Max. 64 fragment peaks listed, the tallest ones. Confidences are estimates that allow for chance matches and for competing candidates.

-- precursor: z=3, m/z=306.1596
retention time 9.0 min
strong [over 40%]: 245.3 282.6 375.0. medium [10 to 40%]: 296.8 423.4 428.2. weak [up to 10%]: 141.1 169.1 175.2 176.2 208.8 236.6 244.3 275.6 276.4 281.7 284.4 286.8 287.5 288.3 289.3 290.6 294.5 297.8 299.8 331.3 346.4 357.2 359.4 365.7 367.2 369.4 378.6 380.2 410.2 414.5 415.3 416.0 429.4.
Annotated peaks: 175.2 y1+ +R, 245.3 y3++ +WK, 375.0 y6++ +SGD, 423.4 y7++ +P, 282.6 y7+++, 169.1 b2+ +AP, 428.2 b5+ +SGD, 429.4 b5+ iso1
Shortlist:
1. APSGDWKR, probability 99%
PTMs: none
Share of listed intensity explained: 73%
Measured neutral mass: 915.457 Da
Residues the ladder does not order: S3-D5, W6-K7

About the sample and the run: The analysed material came from Magallana gigas. Sample details: material: gill mitochondria. Protease used: trypsin. Frag. method: CID. Expect fragment mass errors of up to 0.5 m/z.